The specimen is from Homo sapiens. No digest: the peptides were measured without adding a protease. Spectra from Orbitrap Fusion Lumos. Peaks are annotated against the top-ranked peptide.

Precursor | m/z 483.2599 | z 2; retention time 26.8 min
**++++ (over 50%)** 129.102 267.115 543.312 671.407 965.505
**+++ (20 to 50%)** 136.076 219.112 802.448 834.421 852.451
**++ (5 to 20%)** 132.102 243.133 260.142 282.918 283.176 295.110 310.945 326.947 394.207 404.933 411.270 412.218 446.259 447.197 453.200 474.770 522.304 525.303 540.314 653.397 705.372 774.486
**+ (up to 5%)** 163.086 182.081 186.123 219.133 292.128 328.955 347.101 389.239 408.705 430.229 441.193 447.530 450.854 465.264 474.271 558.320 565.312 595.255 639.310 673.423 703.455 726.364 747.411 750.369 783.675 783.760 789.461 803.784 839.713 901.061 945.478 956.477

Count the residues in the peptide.
It contains 8 residues.

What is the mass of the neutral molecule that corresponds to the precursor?
The m/z less the proton mass (1.00728), all multiplied by 2, is 964.505 Da.

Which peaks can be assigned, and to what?
132.10 (y1), 389.24 (y3), 446.26 (y4), 543.31 (y5), 671.41 (y6), 802.45 (y7), 295.11 (b2), 705.37 (b6), 834.42 (b7), 243.13 (y2-H2O), 525.30 (y5-H2O), 653.40 (y6-H2O), 408.71 (b7-H2O^2+), 267.12 (a2), 965.51 (prec), 186.12 (int GK), 260.14 (int MK), 283.18 (int KPG), 411.27 (int KPGK), 412.22 (int PGKE), 136.08 (imm Y)

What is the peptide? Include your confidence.
YMKPGKEL
Confidence in the match: 0.99

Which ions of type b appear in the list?
b2, b6 and b7.

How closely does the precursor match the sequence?
m/z (calc) = 483.2599; error = +0.1 ppm.

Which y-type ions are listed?
y1, y3, y4, y5, y6 and y7.

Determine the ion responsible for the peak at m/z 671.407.
You are looking at y6 at m/z 671.407, which corresponds to the last 6 residues (KPGKEL), charge 1+.